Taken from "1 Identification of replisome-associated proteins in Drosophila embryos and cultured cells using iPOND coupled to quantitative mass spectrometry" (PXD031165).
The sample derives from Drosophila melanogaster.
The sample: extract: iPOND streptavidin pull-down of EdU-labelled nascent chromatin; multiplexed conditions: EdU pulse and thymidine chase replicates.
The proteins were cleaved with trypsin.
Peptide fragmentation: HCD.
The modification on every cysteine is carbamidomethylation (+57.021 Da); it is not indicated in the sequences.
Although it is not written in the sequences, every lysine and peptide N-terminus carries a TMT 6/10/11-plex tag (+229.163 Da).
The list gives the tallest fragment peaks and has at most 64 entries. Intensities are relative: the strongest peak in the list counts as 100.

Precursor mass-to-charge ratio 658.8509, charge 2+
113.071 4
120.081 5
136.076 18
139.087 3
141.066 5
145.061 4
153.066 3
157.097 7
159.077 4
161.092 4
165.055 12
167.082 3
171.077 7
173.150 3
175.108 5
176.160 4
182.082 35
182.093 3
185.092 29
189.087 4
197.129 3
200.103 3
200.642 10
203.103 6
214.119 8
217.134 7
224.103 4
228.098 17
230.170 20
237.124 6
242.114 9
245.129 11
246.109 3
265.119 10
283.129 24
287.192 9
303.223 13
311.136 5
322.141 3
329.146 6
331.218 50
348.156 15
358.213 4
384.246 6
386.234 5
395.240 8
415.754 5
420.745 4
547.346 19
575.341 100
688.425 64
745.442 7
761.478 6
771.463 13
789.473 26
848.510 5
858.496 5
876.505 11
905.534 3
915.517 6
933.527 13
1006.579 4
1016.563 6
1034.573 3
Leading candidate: TPFLTSGTTY
How sure: 99%
Close rivals: none
Modifications: only the fixed ones; Molecular formula: C58[13C]4H94N11[15N]O19; Theoretical neutral mass: 1315.6863 Da; Bonds covered: 8 of 9; Species: Drosophila melanogaster; Observed mass: 1315.687 Da; Peptide ends: one end was not made by the enzyme
Fragment annotation: 120.081 = F immonium; 136.076 = Y immonium; 141.066 = int GT-18; 145.061 = int SG; 159.077 = int GT; 161.092 = int TS-28; 171.077 = int TS-18; 175.108 = int TT-28; 182.082 = y1; 185.092 = int TT-18; 189.087 = int TS; 203.103 = int TT; 217.134 = int PF-28; 228.098 = int TSG-18; 230.170 = tag ion; 245.129 = int PF; 246.109 = int TSG; 265.119 = y2-18; 283.129 = y2; 303.223 = a1; 331.218 = b1; 358.213 = int PFL; 547.346 = a3; 575.341 = b3; 688.425 = b4; 761.478 = a5; 771.463 = b5-18; 789.473 = b5; 848.510 = a6; 858.496 = b6-18; 876.505 = b6; 905.534 = a7; 915.517 = b7-18; 933.527 = b7; 1006.579 = a8; 1016.563 = b8-18; 1034.573 = b8